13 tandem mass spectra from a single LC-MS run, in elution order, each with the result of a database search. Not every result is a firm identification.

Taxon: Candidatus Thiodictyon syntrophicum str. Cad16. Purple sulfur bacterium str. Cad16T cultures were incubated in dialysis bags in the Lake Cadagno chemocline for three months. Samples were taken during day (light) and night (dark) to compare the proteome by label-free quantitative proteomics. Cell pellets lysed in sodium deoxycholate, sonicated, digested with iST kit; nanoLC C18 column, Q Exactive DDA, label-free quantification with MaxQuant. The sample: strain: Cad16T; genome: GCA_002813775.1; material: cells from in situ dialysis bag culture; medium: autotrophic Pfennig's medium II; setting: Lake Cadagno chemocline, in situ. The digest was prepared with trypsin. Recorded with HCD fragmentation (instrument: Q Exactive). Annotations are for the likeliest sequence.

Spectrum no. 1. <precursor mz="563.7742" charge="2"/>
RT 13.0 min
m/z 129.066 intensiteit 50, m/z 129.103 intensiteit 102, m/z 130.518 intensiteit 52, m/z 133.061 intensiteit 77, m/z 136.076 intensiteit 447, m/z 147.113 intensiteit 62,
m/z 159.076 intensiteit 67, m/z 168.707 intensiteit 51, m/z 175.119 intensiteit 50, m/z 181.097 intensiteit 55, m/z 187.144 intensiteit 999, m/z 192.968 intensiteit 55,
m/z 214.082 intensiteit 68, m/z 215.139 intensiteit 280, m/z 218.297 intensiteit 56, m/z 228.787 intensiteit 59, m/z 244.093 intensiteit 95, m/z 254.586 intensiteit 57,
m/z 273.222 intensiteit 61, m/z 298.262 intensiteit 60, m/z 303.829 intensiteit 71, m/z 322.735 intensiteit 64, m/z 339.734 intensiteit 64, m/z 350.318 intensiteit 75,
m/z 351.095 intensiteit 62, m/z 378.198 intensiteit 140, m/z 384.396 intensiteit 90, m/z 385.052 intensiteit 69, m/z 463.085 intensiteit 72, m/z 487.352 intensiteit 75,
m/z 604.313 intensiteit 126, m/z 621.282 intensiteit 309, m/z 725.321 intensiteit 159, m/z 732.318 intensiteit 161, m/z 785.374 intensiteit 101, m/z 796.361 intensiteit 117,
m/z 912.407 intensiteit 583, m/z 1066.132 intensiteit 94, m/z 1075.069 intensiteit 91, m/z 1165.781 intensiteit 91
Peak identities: 147.113 -> y1, 621.282 -> y6, 912.407 -> y8, 215.139 -> b2, 129.103 -> y1-H2O, 732.318 -> b6-NH3, 187.144 -> a2, 244.093 -> int. QD, 136.076 -> imm Y
Best match: TLYQQDSGSK
ID confidence: 80%

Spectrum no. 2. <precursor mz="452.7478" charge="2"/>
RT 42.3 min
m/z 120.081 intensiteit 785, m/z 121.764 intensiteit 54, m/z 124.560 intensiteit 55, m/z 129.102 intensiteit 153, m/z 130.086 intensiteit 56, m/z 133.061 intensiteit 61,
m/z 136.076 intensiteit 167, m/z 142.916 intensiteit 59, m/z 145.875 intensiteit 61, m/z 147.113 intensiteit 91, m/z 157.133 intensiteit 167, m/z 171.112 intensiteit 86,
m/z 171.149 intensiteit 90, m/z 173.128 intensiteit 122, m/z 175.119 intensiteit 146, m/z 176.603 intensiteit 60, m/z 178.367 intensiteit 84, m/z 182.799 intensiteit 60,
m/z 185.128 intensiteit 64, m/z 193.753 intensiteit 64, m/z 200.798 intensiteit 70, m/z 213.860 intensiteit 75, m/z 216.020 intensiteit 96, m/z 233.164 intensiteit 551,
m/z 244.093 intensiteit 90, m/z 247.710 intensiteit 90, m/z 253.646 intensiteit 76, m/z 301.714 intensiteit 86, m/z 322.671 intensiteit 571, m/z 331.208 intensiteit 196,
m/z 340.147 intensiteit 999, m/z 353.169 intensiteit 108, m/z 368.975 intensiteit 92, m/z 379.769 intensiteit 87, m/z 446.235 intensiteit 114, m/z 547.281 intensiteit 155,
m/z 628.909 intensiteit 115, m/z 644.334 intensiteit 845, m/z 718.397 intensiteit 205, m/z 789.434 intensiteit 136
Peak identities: 175.119 -> y1, 331.208 -> y3, 446.235 -> y4, 547.281 -> y5, 644.334 -> y6, 322.671 -> y6²⁺, 233.164 -> a2, 120.081 -> imm F
Best match: FLPTDVGR
ID confidence: 90%

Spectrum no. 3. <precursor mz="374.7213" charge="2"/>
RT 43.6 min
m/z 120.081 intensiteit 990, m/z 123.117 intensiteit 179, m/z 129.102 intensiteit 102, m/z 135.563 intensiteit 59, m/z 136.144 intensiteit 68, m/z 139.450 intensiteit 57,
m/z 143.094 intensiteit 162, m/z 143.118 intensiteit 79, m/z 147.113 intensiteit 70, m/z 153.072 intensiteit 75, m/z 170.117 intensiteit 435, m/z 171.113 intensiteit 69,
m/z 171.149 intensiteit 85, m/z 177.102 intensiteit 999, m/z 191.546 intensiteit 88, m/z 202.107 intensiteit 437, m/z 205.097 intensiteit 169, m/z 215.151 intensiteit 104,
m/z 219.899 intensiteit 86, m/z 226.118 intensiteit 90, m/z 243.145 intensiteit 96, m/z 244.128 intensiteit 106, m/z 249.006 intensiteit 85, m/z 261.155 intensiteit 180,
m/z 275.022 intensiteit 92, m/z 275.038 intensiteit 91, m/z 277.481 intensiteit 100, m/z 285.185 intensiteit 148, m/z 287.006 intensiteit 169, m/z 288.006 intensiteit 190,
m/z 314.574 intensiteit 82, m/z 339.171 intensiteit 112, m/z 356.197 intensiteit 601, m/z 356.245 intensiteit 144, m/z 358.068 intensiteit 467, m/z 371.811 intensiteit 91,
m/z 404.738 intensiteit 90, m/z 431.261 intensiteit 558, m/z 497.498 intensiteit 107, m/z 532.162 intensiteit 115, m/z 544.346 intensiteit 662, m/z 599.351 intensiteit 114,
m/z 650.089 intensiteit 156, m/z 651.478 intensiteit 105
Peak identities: 147.113 -> y1, 261.155 -> y2, 431.261 -> y4, 544.346 -> y5, 205.097 -> b2, 129.102 -> y1-H2O, 243.145 -> y2-H2O, 244.128 -> y2-NH3, 177.102 -> a2, 143.118 -> int. LG-CO, 171.113 -> int. LG, 120.081 -> imm F
Best match: GFLGLNK
ID confidence: 65%

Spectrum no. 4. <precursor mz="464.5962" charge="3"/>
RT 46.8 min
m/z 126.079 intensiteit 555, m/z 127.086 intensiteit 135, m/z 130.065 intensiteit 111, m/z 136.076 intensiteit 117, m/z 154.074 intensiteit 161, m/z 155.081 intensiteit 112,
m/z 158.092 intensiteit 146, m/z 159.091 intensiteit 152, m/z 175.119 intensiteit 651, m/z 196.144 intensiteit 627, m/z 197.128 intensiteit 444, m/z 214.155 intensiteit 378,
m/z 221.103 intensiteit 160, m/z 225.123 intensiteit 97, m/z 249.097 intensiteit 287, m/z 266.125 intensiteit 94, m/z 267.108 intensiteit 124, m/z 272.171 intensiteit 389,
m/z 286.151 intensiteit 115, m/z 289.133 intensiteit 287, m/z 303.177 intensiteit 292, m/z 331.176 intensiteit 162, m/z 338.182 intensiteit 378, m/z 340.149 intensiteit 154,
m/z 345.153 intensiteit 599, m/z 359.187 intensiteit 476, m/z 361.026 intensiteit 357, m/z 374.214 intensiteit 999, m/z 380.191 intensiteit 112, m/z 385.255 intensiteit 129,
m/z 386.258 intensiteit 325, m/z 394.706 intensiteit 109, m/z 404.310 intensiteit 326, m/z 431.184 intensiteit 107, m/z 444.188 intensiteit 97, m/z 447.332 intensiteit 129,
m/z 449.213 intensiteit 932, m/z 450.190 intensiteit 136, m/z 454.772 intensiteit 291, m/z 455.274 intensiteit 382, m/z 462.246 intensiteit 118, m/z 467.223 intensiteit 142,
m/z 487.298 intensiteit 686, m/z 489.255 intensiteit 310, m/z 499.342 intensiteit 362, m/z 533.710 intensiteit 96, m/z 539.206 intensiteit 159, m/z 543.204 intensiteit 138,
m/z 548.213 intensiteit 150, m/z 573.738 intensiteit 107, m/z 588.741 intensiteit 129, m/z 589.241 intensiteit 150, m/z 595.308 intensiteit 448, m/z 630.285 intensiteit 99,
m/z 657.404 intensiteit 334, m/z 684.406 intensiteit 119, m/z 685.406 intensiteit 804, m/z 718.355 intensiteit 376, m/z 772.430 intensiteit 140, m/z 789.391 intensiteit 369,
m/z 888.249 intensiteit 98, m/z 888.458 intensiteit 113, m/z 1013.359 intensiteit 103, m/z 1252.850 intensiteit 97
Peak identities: 175.119 -> y1, 303.177 -> y3, 374.214 -> y4, 487.298 -> y5, 657.404 -> y7, 772.430 -> y8, 158.092 -> y1-NH3, 286.151 -> y3-NH3, 225.123 -> b2-NH3, 489.255 -> b5-H2O, 718.355 -> b7-NH3, 359.187 -> b7-H2O²⁺, 789.391 -> b8-NH3, 394.706 -> b8-H2O²⁺, 888.458 -> b9-NH3, 214.155 -> a2, 266.125 -> int. AGH
Best match: QLAGHLDAVIAGAR
ID confidence: 90%

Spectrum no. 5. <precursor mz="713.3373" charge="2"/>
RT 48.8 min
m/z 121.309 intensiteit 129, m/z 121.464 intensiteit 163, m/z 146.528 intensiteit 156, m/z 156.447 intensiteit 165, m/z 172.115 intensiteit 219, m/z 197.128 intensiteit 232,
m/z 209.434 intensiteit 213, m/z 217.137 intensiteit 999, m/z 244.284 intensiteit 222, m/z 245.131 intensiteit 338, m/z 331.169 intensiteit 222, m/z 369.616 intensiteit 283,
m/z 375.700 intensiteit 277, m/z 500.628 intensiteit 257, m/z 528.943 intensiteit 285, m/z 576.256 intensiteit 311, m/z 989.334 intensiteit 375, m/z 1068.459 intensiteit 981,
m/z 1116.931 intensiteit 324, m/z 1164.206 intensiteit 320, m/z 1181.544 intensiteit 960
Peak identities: 1068.459 -> y8, 1181.544 -> y9, 245.131 -> b2, 217.137 -> a2
Best match: MLLDTYQEQER
ID confidence: 60%

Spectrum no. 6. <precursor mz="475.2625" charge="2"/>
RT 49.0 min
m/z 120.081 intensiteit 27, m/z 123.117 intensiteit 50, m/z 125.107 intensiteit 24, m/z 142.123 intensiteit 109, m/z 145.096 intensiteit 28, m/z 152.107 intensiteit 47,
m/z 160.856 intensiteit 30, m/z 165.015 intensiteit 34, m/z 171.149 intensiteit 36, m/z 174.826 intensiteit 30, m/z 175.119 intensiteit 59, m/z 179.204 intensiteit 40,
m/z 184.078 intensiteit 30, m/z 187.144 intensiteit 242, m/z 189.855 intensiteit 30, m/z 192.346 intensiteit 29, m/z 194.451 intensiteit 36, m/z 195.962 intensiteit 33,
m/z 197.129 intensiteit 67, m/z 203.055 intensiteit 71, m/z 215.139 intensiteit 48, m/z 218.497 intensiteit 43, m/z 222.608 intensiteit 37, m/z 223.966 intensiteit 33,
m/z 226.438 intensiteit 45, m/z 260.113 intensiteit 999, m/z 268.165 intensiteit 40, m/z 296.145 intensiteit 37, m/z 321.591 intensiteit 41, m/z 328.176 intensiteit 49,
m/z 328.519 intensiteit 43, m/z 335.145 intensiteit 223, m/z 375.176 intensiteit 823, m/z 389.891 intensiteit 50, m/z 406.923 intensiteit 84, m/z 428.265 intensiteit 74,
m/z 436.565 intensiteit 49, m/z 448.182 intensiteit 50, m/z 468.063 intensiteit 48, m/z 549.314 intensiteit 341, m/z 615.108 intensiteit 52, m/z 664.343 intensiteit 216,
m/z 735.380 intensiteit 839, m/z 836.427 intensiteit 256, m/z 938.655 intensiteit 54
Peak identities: 175.119 -> y1, 549.314 -> y4, 664.343 -> y5, 735.380 -> y6, 836.427 -> y7, 215.139 -> b2, 197.129 -> b2-H2O, 268.165 -> b3-H2O, 187.144 -> a2, 448.182 -> int. ADFN, 120.081 -> imm F
Best match: LTADFNLR
ID confidence: 85%

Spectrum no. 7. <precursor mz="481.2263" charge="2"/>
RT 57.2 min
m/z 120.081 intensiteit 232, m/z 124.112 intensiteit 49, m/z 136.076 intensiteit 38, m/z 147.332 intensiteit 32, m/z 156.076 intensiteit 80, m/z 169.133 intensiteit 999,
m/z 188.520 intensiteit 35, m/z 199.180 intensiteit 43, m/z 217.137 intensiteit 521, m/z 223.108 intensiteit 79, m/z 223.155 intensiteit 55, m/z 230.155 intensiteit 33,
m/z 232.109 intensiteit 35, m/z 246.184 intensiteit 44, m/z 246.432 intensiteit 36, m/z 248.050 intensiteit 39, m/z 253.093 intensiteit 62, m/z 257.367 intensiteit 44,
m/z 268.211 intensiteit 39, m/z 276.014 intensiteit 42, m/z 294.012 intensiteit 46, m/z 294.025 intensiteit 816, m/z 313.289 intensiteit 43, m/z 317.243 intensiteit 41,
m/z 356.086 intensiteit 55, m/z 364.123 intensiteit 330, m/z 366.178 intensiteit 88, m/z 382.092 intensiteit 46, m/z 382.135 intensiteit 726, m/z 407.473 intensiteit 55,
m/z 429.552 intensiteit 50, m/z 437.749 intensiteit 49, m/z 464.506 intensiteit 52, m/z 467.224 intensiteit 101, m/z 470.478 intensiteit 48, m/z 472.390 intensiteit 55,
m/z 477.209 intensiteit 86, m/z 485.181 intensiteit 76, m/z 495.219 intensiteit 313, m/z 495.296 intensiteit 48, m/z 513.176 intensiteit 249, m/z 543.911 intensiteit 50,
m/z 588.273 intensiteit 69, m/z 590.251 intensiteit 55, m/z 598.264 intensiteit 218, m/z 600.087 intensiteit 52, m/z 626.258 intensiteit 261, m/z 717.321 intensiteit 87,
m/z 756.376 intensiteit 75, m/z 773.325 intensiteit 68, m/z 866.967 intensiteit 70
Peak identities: 223.108 -> y2, 588.273 -> y5, 717.321 -> y6, 626.258 -> b5, 217.137 -> a2, 598.264 -> a5, 120.081 -> imm F
Best match: LMEDHIFG
ID confidence: 70%

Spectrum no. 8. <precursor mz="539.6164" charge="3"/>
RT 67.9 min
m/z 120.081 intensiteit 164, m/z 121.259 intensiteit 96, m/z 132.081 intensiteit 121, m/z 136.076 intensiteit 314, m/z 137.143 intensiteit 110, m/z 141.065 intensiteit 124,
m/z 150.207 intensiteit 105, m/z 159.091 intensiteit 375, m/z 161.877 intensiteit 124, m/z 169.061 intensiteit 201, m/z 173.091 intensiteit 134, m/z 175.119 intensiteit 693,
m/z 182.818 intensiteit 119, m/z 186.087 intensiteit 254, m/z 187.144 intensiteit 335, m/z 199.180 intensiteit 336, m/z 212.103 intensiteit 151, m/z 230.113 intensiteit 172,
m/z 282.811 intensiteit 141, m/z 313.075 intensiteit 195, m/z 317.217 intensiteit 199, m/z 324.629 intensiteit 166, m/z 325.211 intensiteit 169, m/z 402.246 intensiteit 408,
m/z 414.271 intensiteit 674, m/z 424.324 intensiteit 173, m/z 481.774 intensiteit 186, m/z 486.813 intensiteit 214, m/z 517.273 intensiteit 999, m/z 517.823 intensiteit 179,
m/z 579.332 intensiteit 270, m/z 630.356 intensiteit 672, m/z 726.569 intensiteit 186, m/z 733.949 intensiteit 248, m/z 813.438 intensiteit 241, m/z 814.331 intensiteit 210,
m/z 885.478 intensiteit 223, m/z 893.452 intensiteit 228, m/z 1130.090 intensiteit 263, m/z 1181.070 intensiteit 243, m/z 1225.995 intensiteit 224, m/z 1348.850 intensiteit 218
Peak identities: 175.119 -> y1, 402.246 -> y3, 517.273 -> y4, 630.356 -> y5, 186.087 -> b2, 169.061 -> b2-NH3, 159.091 -> imm W
Best match: GQTLTATQWLDVQR
ID confidence: 85%

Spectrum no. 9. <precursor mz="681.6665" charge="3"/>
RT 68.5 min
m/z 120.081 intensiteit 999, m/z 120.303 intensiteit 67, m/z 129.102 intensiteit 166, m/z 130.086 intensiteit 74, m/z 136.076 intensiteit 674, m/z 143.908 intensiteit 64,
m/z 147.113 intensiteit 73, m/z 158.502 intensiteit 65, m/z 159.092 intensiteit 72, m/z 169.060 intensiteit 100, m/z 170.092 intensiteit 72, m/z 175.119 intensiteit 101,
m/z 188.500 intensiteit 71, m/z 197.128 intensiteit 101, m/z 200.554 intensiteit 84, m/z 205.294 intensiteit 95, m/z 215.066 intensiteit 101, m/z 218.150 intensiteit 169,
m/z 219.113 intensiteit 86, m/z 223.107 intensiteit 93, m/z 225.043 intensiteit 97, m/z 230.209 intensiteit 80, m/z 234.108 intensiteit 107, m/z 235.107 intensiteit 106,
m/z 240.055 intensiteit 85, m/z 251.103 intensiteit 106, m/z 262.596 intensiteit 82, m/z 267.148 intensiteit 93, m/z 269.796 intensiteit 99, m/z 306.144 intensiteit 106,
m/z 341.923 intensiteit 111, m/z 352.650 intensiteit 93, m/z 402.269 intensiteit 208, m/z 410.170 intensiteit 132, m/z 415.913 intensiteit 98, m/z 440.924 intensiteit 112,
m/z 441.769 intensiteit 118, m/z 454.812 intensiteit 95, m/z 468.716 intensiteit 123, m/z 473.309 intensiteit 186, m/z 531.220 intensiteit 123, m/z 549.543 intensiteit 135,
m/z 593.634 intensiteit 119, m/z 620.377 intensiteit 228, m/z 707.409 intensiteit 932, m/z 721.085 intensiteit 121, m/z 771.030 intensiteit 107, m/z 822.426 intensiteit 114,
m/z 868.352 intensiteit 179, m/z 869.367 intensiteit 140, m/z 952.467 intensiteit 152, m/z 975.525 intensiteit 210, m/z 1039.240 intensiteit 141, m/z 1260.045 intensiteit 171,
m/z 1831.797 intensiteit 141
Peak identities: 147.113 -> y1, 218.150 -> y2, 402.269 -> y4, 473.309 -> y5, 620.377 -> y6, 707.409 -> y7, 129.102 -> y1-H2O, 130.086 -> y1-NH3, 169.060 -> b2-H2O, 531.220 -> b5-H2O, 868.352 -> b8-H2O, 306.144 -> a3, 219.113 -> int. FA, 223.107 -> int. SY-CO, 235.107 -> int. SF, 251.103 -> int. SY, 120.081 -> imm F, 136.076 -> imm Y
Best match: EGFNTAHEISSYSFAALAK
ID confidence: 90%

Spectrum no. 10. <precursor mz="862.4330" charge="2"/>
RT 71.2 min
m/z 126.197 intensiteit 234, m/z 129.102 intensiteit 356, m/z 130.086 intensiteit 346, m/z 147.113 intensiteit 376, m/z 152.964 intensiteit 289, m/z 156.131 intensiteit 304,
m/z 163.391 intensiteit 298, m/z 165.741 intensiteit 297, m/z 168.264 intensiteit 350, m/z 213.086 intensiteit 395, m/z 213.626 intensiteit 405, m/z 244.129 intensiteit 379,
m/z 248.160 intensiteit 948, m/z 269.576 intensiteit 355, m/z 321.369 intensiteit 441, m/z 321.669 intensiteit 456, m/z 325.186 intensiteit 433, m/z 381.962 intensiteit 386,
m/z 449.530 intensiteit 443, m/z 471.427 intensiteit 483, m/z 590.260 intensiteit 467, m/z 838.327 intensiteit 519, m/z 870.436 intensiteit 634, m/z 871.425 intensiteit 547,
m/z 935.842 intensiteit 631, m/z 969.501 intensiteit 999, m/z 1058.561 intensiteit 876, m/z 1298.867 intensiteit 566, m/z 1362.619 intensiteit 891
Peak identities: -
Best match: none found

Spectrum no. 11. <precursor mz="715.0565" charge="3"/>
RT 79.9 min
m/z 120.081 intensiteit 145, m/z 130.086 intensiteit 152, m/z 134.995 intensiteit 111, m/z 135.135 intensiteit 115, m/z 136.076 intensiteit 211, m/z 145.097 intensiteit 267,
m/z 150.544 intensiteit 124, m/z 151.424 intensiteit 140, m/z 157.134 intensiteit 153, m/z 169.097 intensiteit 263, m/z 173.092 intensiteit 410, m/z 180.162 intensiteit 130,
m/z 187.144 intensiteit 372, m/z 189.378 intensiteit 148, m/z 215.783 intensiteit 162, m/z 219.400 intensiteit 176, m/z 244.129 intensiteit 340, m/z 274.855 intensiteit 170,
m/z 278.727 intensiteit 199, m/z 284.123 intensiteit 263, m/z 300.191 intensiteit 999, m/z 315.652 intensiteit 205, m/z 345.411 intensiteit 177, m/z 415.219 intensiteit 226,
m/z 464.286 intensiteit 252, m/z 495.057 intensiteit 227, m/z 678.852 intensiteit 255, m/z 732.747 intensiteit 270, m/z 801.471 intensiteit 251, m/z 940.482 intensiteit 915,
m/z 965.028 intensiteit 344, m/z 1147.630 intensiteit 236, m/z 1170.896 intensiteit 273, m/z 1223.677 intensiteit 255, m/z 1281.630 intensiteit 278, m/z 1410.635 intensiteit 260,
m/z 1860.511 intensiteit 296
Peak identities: 464.286 -> y4, 940.482 -> y8, 1223.677 -> y11, 173.092 -> b2, 244.129 -> b3, 130.086 -> y1-NH3, 145.097 -> a2, 120.081 -> imm F, 136.076 -> imm Y
Best match: TAALQLANHLGLPYSEGFIK
ID confidence: 90%

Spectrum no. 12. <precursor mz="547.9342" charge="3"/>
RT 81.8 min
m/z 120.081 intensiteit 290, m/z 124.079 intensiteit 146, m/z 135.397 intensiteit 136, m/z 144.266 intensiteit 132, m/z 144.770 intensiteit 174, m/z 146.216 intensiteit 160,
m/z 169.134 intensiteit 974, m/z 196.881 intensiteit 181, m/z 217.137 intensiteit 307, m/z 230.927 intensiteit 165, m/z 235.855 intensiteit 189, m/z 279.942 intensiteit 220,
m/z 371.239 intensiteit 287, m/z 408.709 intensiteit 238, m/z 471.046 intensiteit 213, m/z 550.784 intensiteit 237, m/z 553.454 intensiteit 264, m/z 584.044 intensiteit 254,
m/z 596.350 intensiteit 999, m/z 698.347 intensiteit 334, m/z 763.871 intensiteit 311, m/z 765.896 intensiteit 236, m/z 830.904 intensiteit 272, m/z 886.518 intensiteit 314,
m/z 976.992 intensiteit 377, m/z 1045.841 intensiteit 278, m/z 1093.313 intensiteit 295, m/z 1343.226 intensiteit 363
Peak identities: -
Best match: unassigned

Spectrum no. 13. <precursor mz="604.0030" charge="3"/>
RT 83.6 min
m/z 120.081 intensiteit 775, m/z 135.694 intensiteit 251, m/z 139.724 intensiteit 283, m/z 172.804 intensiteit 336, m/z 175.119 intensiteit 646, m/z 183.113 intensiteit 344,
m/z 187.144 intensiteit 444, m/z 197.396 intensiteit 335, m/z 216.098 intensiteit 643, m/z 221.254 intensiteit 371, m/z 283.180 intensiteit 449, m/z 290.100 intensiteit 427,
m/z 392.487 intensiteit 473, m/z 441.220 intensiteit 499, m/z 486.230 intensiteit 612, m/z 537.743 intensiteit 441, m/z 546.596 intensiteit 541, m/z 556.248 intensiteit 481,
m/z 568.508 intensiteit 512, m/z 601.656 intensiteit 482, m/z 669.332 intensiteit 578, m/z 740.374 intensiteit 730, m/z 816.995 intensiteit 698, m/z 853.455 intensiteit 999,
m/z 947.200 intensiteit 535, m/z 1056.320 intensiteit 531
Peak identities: 175.119 -> y1, 441.220 -> y3, 556.248 -> y4, 669.332 -> y5, 740.374 -> y6, 853.455 -> y7, 187.144 -> a2, 120.081 -> imm F
Best match: LTTNFGPILIALDHER
ID confidence: 90%